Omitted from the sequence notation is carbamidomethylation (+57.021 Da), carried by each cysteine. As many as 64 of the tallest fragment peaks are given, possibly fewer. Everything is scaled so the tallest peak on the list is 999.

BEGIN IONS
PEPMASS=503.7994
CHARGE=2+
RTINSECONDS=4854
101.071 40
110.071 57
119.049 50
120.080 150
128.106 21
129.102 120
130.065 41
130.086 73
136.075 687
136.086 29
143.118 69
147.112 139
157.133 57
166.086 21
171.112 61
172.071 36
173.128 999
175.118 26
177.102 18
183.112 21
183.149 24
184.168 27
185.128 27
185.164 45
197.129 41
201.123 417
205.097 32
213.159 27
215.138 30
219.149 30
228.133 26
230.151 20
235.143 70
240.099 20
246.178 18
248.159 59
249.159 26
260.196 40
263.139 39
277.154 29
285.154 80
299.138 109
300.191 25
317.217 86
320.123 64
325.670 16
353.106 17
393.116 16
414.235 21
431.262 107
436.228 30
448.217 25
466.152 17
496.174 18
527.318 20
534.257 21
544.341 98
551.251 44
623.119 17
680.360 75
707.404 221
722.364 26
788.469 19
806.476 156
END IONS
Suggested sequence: SLVYLNGLK
Match probability: 0.99
Formula: C47H79N11O13
Theoretical neutral mass: 1005.5859 Da
Bonds covered: 7 of 8
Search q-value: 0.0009
Stretches of unproven order: S1-L2
Interpreted peaks: y1 (147.11) | y2 (260.20) | y3 (317.22) | y4 (431.26) | y5 (544.34) | y6 (707.40) | y7 (806.48) | b2 (201.12) | b3 (300.19) | y1-H2O (129.10) | y1-NH3 (130.09) | y4-NH3 (414.24) | y5-NH3 (527.32) | b2-H2O (183.11) | a2 (173.13) | int. GL-CO (143.12) | int. GL (171.11) | int. NG (172.07) | int. LV-CO (185.16) | int. LV (213.16) | int. LN (228.13) | int. VY-CO (235.14) | int. YL-CO (249.16) | int. VY (263.14) | int. YL (277.15) | int. LNG (285.15) | int. YLNG (448.22) | immonium Y (136.08)

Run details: The enzyme used for digestion was trypsin. These are HCD spectra acquired on Q Exactive.